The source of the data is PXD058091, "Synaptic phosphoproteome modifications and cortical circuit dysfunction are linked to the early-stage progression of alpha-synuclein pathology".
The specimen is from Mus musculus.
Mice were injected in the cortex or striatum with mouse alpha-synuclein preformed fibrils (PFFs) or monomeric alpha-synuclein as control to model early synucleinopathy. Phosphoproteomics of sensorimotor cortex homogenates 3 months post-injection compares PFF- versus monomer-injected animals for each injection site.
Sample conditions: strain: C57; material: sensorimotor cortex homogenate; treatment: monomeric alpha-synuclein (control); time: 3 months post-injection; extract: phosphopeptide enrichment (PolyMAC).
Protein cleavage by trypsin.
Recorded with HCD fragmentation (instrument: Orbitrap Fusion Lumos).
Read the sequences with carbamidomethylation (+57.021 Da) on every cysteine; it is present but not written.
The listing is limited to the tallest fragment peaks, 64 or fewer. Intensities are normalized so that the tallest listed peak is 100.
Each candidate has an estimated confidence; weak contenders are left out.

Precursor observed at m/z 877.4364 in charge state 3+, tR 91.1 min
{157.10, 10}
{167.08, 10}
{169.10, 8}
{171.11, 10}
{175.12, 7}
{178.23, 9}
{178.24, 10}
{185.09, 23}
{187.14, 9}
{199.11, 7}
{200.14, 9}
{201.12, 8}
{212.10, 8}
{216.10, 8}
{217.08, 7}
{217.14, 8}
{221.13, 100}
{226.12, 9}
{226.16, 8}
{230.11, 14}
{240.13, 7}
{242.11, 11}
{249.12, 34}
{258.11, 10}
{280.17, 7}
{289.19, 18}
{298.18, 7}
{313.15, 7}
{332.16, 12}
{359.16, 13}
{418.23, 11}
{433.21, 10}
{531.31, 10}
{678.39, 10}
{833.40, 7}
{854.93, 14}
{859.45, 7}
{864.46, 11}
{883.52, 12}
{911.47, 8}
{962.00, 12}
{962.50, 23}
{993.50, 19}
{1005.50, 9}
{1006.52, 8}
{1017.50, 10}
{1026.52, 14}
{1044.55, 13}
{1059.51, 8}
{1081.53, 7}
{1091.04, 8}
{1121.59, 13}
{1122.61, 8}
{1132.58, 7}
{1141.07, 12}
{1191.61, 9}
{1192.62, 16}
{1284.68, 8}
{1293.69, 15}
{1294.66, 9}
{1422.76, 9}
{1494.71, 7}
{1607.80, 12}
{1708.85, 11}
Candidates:
* TFTTQETITNAETAKEWFLEAAK 99%
Modifications: none | Molecular formula: C118H180N28O40 | Mass error: -1.4 ppm | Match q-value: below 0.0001 | Neutral mass: 2629.287 Da
Ions assigned: 289.19: y3 | 418.23: y4 | 531.31: y5 | 678.39: y6 | 864.46: y7 | 993.50: y8 | 1121.59: y9 | 1192.62: y10 | 1293.69: y11 | 1607.80: y14 | 1708.85: y15 | 854.93: y15++ | 911.47: y16++ | 962.00: y17++ | 1026.52: y18++ | 1141.07: y20++ | 1191.61: y21++ | 249.12: b2 | 200.14: y2-H2O | 201.12: y2-NH3 | 1017.50: y18-H2O++ | 1081.53: y19-H2O++ | 1132.58: y20-NH3++ | 332.16: b3-H2O | 433.21: b4-H2O | 1005.50: b9-H2O | 221.13: a2 | 212.10: int. TQ-H2O | 216.10: int. TN | 230.11: int. TQ | 258.11: int. QE | 359.16: int. TQE